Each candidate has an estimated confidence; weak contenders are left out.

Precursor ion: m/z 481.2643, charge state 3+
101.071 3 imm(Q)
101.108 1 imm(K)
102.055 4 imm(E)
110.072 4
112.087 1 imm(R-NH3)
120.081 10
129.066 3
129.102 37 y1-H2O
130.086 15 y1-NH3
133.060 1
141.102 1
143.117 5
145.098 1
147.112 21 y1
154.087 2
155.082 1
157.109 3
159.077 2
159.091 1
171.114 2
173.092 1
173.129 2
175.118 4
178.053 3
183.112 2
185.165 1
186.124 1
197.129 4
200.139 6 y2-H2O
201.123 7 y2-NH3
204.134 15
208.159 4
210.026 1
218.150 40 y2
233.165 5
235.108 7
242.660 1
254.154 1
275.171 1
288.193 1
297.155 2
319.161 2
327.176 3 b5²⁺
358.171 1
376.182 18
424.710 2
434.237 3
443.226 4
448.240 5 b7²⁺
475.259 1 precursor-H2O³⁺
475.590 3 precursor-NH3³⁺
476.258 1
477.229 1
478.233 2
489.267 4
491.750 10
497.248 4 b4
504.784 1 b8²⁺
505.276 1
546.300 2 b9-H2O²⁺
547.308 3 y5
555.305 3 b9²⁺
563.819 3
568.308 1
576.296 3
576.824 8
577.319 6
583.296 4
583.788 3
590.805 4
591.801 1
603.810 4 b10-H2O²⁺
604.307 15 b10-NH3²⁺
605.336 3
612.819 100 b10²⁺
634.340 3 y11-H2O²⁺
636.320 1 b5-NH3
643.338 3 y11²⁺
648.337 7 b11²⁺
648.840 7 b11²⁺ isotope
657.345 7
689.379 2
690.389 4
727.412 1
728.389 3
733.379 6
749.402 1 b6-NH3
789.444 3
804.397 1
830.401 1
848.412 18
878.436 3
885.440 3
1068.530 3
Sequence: RPQDRIELTDAK (99%)
Matched intensity: 56%; Backbone bonds with an ion: 8 of 11; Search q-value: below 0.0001; Protein match: Aconitate hydratase A (RAM_25225, A0A9R0NZK6); Species: Amycolatopsis mediterranei; Neutral mass: 1440.771 Da

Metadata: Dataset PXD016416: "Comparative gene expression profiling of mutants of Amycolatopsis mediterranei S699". Derived from Amycolatopsis mediterranei S699. Protein digestion was performed with trypsin. Data acquired on Q Exactive.